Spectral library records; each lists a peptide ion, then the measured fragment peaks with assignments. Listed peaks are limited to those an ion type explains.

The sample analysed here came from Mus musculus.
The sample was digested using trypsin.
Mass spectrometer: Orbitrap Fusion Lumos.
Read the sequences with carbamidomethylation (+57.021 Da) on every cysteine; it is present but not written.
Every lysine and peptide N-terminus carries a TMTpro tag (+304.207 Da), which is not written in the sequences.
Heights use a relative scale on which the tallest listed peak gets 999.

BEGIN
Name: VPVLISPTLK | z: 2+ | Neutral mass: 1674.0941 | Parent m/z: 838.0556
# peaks
305.216:786 cleaved tag
310.212:169 internal PVL
376.290:539 a1
404.285:999 b1
451.323:503 y1
564.410:101 y2
600.410:145 b3
647.444:547 y3-H2O
713.485:151 b4
762.508:369 y4
849.533:232 y5
962.616:65 y6
1271.828:60 y9
END
Estimated confidence: 99%

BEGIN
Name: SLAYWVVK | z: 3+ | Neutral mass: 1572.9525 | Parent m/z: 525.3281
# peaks
136.077:330 Y immonium
159.092:999 W immonium
305.218:76 cleaved tag
392.247:137 b1
451.323:548 y1
505.332:225 b2
548.377:101 a3
550.390:346 y2
576.373:604 b3
649.456:104 y3
711.435:116 a4
739.439:453 b4
END
Estimated confidence: 99%

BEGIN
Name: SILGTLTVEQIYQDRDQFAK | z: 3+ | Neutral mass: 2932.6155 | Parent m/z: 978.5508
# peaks
101.071:75 Q immonium
305.216:348 cleaved tag
364.252:121 a1
392.248:999 b1
451.323:345 y1
477.339:288 a2
487.318:209 b2-H2O
505.332:752 b2
522.360:258 y2
534.812:291 y6++
590.428:113 a3
618.418:616 b3
669.429:153 y3
675.438:342 b4
758.475:139 b5-H2O
776.487:438 b5
780.451:76 y4-NH3
797.486:187 y4
858.447:82 y11++
871.558:116 b6-H2O
889.576:243 b6
912.502:237 y5
913.501:244 y5 isotope
990.622:232 b7
1068.614:225 y6
1071.676:109 b8-H2O
1218.740:132 b9
1311.690:76 y8
1474.766:171 y9
END
Estimated confidence: 99%

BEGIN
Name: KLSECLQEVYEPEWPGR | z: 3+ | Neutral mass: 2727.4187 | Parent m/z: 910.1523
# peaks
136.077:76 Y immonium
159.092:147 W immonium
175.120:176 y1
199.110:38 internal EP-CO
227.104:147 internal EP
258.110:39 internal QE
305.217:104 cleaved tag
312.167:237 y3-NH3
329.195:380 y3
369.263:77 b1++
371.192:37 y6++
413.185:93 internal PEW
425.806:49 b2++
498.249:76 y4-NH3
515.275:518 y4
533.843:174 b4++
613.860:281 b5++
644.316:41 y5
670.399:209 b6++
724.342:91 y6-NH3
734.431:298 b7++
737.524:64 b1
741.371:999 y6
790.439:40 b8-NH3++
798.953:458 b8++
848.488:136 b9++
852.407:55 y7-H2O
870.408:125 y7
1033.479:338 y8
1132.548:220 y9
1261.589:154 y10
1389.653:99 y11
1662.777:42 y13
END
Estimated confidence: 99%

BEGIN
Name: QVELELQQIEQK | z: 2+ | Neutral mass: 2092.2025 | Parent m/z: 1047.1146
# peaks
305.217:506 cleaved tag
433.275:830 b1
451.323:599 y1
532.345:537 b2
579.387:457 y2
661.389:769 b3
708.421:445 y3
903.511:999 b5
1016.607:615 b6
END
Estimated confidence: 99%